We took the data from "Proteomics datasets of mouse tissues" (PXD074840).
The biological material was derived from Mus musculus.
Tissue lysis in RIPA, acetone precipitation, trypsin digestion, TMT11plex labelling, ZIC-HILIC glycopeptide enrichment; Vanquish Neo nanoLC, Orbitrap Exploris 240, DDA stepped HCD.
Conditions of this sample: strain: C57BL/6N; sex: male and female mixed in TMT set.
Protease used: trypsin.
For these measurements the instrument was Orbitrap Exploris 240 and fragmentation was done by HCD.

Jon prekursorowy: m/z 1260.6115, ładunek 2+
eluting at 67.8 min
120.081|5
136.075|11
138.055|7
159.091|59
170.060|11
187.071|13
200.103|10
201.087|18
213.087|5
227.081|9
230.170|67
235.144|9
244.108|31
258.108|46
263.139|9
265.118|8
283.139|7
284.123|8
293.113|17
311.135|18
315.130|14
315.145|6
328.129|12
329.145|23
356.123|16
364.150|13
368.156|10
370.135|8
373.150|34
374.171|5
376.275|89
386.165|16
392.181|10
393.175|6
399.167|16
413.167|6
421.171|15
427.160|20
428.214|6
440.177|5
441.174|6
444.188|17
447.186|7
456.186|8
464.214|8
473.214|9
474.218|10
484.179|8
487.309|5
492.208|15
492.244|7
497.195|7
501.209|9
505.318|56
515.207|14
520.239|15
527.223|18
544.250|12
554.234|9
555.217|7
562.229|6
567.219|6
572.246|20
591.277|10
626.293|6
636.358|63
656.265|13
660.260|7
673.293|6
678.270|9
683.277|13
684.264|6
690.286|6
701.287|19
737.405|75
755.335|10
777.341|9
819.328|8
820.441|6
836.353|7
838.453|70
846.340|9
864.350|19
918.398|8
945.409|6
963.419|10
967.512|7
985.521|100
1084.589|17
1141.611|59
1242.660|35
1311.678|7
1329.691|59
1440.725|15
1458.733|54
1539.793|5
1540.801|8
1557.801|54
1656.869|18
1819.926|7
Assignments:
y1 376.28
y2 505.32
y3 636.36
y4 737.41
y5 838.45
y6 985.52
y7 1084.59
y8 1141.61
y9 1242.66
y10 1329.69
y11 1458.73
y12 1557.80
y13 1656.87
y14 1819.93
b2 244.11
b3 373.15
b4 444.19
b5 501.21
b6 572.25
b7 701.29
b8 864.35
b9 963.42
y2-H2O 487.31
y5-H2O 820.44
y6-H2O 967.51
y10-H2O 1311.68
y11-H2O 1440.73
y12-H2O 1539.79
b6-H2O 554.23
b7-H2O 683.28
b8-H2O 846.34
b9-H2O 945.41
a5 473.21
a6 544.25
a7 673.29
a8 836.35
GE internal 187.07
AGA internal 200.10
EA internal 201.09
YV-CO internal 235.14
GEA internal 258.11
YV internal 263.14
EY-CO internal 265.12
EY internal 293.11
GEAG internal 315.13
EAGA internal 329.15
AEY internal 364.15
EYV-H2O internal 374.17
EYV internal 392.18
GAEY internal 421.17
immonium F 120.08
immonium Y 136.08
immonium W 159.09
whole tag 230.17
y12-H2O isotope 1540.80
Possible peptides:
* WGEAGAEYVVESTGVFTTMEK[TMT6plex], 0.99
Modified residues: a TMT 6/10/11-plex tag on K21; Calculated mass: 2519.2093 Da; Precursor mass error: -0.3 ppm; Share of listed intensity explained: 77%; Measured neutral mass: 2519.208 Da